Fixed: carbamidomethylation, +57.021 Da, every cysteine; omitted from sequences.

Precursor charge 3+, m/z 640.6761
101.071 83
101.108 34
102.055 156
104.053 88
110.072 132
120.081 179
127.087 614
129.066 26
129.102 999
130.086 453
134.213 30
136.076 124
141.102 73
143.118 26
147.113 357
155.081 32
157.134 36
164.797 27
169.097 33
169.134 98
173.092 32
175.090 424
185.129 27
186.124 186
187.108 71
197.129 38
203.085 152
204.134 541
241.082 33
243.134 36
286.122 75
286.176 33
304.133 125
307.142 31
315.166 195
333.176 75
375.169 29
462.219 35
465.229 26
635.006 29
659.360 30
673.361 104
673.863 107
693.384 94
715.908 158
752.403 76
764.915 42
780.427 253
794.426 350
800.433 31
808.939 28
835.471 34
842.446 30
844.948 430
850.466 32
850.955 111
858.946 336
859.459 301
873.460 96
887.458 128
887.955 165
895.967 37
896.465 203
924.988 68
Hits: {"AMTALARFRQAQLEEGK": 0.99}
Mods: none | Monoisotopic mass: 1919.0047 Da | Error: +0.9 ppm | Explained intensity: 66% | Cleavages seen: 9 of 16 | Protein: Pre-mRNA-splicing factor ISY1 homolog (Isy1, Q69ZQ2) | Stretches of unproven order: L5-Q12
Ions assigned: imm Q (101.071); imm K (101.108); imm E (102.055); imm M (104.053); imm F (120.081); y1-H2O (129.102); y1-NH3 (130.086); y1 (147.113); int. TA-H2O (155.081); int. AL-CO (157.134); int. TA (173.092); a2 (175.090); int. AL (185.129); y2-H2O (186.124); y2-NH3 (187.108); b2 (203.085); y2 (204.134); int. LE (243.134); b3-H2O (286.122); int. TAL (286.176); b3 (304.133); y3-H2O (315.166); y3 (333.176); b4 (375.169); y4 (462.219); b12^2 (673.361); b12^2 isotope (673.863); y13-NH3^2 (764.915); b14^2 (794.426); y14-NH3^2 (800.433); y14^2 (808.939); y15-H2O^2 (850.466); y15-NH3^2 (850.955); b15^2 (858.946); b16^2 (887.458); b16^2 isotope (887.955); y16^2 (924.988)

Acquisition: Organism of origin: Mus musculus. Sample details: fraction: SAX fraction pH 11. Cleavage enzyme: trypsin. Fragmentation used: HCD.